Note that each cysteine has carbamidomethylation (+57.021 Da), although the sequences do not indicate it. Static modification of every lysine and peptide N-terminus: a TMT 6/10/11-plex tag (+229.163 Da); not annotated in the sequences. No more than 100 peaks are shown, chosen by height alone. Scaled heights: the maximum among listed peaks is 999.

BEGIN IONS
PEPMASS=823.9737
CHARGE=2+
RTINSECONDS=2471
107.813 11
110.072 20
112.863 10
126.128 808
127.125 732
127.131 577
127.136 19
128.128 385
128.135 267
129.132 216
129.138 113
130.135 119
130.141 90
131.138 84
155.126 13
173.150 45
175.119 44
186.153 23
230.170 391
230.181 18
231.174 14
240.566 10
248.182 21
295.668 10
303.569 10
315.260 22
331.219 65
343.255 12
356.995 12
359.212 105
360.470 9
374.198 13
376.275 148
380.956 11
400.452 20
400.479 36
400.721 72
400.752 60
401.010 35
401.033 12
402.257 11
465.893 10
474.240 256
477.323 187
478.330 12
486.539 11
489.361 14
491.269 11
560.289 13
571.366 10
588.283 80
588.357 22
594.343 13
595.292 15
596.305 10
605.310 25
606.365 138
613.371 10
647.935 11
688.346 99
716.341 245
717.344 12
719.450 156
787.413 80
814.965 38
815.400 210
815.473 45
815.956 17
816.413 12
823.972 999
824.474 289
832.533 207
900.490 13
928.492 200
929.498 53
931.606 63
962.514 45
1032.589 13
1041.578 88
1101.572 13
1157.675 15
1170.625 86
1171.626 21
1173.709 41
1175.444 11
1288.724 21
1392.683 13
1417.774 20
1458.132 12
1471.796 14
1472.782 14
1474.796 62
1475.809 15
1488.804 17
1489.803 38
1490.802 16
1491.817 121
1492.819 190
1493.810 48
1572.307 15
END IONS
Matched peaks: y1+ at 376.275, y2+ at 477.323, y3+ at 606.365, y4+ at 719.450, y5+ at 832.533, y6+ at 931.606, y8+ at 1173.709, y9+ at 1288.724, b1+ at 359.212, b2+ at 474.240, b3+ at 588.283, b4+ at 716.341, b6+ at 928.492, b7+ at 1041.578, b8+ at 1170.625, y3-H2O+ at 588.357, a1+ at 331.219, a3+ at 560.289, a4+ at 688.346, precursor-H2O++ at 814.965, precursor++ at 823.972, cleaved tag at 230.170, tag reporter at 126.128, tag reporter at 127.125, tag reporter at 127.131, tag reporter at 127.136, tag reporter at 128.128, tag reporter at 128.135, tag reporter at 129.132, tag reporter at 129.138, tag reporter at 130.135, tag reporter at 130.141, tag reporter at 131.138, cleaved tag isotope at 231.174, y2+ isotope at 478.330, b4+ isotope at 717.344, precursor-H2O++ isotope at 815.473, precursor++ isotope at 824.474, b6+ isotope at 929.498, b8+ isotope at 1171.626
Candidate sequences: {"EDNQVLLETK": "99%"}
Modifications: only the fixed ones
Elemental formula: C66[13C]8H125N15[15N]2O24
Precursor mass error: +2.2 ppm
Intensity explained: 81%
Backbone bonds with an ion: 9 of 9
Measured neutral mass: 1645.933 Da

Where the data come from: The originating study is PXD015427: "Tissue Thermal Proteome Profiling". Source organism: Rattus norvegicus. The peptides result from digestion with trypsin. Instrument used: Q Exactive. Fragmentation used: HCD.